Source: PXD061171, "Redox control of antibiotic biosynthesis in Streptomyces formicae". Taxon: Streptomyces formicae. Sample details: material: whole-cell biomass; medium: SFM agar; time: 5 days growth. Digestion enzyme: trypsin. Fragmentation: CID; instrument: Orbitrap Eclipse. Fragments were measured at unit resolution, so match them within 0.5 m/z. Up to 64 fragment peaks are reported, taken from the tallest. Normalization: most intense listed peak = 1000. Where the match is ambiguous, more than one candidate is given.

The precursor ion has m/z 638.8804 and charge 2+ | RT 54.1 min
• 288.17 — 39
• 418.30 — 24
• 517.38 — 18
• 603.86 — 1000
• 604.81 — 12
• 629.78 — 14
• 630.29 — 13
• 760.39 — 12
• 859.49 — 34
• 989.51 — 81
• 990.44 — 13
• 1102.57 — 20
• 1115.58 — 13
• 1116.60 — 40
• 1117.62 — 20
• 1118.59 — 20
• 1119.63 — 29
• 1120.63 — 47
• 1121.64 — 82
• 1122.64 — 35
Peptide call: (+304.21)-LVQQSEIR (0.80)
Precursor neutral mass: 1275.746 Da
Matched peaks: y2 (288.17) | b1 (418.30) | b2 (517.38) | y7 (859.49) | b6 (989.51) | b6 13C (990.44) | b7 (1102.57)